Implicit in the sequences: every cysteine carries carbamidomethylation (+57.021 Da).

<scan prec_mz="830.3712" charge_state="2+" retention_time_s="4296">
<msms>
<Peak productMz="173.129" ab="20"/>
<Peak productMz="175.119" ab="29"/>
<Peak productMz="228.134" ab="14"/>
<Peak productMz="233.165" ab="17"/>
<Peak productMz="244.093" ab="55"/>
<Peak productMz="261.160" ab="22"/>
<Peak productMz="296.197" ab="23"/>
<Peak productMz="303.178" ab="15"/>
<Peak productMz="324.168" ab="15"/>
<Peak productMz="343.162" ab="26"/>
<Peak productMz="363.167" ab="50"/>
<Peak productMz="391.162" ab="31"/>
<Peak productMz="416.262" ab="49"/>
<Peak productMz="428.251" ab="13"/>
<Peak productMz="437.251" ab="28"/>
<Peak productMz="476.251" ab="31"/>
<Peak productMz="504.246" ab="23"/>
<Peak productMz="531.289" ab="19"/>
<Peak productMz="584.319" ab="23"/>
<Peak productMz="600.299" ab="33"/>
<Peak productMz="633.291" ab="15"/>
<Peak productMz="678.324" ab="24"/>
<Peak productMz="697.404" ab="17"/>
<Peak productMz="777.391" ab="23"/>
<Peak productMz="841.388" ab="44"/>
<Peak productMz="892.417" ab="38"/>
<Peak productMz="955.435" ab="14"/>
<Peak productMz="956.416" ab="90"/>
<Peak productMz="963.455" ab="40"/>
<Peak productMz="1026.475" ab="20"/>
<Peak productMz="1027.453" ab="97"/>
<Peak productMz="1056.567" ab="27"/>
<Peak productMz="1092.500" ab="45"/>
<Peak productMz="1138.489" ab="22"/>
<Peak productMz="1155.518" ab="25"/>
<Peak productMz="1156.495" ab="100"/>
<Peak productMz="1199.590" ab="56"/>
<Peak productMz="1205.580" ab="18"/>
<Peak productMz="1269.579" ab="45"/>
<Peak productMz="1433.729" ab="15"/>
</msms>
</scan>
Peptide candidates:
  AGDFLEAN[Deamidated]YM[Oxidation]N[Deamidated]LQR - near certain, 98%
Calculated monoisotopic mass: 1658.7246 Da | Mass error: +1.9 ppm | Protein match: Complement C3 (C3, P01024) | Species: Homo sapiens | Neutral mass: 1658.728 Da
Explained peaks:
y9 1156.495
y8 1027.453
y7 956.416
b3 244.093
a4 363.167
y3 416.262
y10 1269.579
y9-CH4SO 1092.500
y6 841.388
y8-CH4SO 963.455
y7-CH4SO 892.417
a5 476.251
b4 391.162
y1 175.119
y5 678.324
b5 504.246
y6-CH4SO 777.391
y9-H2O 1138.489
int FL 261.160
y4 531.289
y10-CH4SO 1205.580
int FL-CO 233.165
y2 303.178
b6 633.291

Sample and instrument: The biological material was derived from Homo sapiens. Cleavage enzyme: trypsin. Fragmentation was carried out by HCD, with Orbitrap Fusion Lumos as the instrument.